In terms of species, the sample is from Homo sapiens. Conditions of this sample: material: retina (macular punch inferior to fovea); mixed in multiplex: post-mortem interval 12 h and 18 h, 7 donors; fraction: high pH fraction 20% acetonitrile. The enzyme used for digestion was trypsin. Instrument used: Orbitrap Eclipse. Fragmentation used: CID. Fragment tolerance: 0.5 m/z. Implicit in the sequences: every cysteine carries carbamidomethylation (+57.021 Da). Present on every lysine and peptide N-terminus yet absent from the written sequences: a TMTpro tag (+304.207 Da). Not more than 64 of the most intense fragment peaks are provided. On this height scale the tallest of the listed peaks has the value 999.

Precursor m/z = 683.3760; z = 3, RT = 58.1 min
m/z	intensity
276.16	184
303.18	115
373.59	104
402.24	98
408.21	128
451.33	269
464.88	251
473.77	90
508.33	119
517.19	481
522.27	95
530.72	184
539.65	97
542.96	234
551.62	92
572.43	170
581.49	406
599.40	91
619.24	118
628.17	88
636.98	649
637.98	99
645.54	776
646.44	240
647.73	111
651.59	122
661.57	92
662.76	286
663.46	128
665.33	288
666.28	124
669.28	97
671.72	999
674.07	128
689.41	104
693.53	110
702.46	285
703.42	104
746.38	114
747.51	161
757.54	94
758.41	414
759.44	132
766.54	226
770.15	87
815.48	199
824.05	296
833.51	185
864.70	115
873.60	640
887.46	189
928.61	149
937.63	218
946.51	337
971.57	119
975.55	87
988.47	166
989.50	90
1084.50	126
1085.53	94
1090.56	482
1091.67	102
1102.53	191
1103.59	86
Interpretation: RN[Deamidated]LGSINTELQDVQR
Estimated confidence: 55%
Not ruled out: R[Deamidated]NLGSINTELQDVQR [45%]
The doubt is over which residue is modified.
Protein match: Vesicle-trafficking protein SEC22b (SEC22B, O75396); Location: 133-147
Peak annotations under the best match:
276.16	184	none
303.18	115	y2
373.59	104	none
402.24	98	y3
408.21	128	none
451.33	269	none
464.88	251	none
473.77	90	b6++
508.33	119	none
517.19	481	y4
522.27	95	none
530.72	184	b7++
539.65	97	none
542.96	234	none
551.62	92	none
572.43	170	b8-H2O++
581.49	406	b8++
599.40	91	none
619.24	118	none
628.17	88	none
636.98	649	b9-H2O++
637.98	99	none
645.54	776	b9++ or y5
646.44	240	none
647.73	111	none
651.59	122	none
661.57	92	none
662.76	286	none
663.46	128	none
665.33	288	none
666.28	124	none
669.28	97	none
671.72	999	none
674.07	128	none
689.41	104	b3
693.53	110	b10-H2O++
702.46	285	b10++
703.42	104	none
746.38	114	b4
747.51	161	none
757.54	94	b11-H2O++
758.41	414	y6
759.44	132	y6 isotope
766.54	226	b11++
770.15	87	none
815.48	199	none
824.05	296	b12++
833.51	185	b5
864.70	115	none
873.60	640	b13++
887.46	189	y7
928.61	149	b14-H2O++ or b6-H2O
937.63	218	b14++
946.51	337	b6
971.57	119	none
975.55	87	none
988.47	166	y8
989.50	90	y8 isotope
1084.50	126	none
1085.53	94	none
1090.56	482	none
1091.67	102	none
1102.53	191	y9
1103.59	86	y9 isotope